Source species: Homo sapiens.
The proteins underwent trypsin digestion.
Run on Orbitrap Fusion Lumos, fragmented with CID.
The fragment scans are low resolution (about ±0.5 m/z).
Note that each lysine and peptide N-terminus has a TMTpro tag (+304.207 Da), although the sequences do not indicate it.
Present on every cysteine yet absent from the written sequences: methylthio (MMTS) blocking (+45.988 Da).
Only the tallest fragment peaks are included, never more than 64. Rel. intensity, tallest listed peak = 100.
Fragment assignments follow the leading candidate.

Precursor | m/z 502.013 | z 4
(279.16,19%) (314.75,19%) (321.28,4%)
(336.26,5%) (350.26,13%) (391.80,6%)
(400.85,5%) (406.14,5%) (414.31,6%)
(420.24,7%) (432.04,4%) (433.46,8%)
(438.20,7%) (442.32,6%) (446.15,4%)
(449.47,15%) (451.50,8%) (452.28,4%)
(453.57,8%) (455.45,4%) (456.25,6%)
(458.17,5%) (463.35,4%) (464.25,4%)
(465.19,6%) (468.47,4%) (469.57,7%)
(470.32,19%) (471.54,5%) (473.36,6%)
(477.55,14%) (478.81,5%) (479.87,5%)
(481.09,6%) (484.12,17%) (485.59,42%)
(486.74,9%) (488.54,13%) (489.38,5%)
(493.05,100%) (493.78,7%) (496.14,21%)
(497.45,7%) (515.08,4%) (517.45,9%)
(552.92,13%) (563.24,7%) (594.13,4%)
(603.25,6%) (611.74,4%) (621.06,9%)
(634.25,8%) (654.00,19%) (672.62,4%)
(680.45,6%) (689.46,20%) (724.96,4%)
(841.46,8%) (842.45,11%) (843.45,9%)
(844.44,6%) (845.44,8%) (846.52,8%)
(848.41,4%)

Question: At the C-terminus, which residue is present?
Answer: Arginine (R).

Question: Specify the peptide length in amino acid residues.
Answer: Residues: 18.

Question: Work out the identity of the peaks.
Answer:
y3 449.47
y5 563.24
y6 634.25
y9 2+ 453.57
y11 2+ 517.45
y12 2+ 552.92
y14 2+ 654.00
y15 2+ 689.46
b1 420.24
b2 2+ 279.16
b3 2+ 314.75
b4 2+ 350.26
b11-H2O 2+ 621.06

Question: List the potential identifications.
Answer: DHAATTAGAASLAGGHHR
Certainty: 0.99

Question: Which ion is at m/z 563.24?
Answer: The ion observed at m/z 563.24 is y5. It represents the last 5 residues (GGHHR), charge 1+.

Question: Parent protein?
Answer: General transcription factor IIE subunit 1 (GTF2E1, P29083), residues 219 to 236.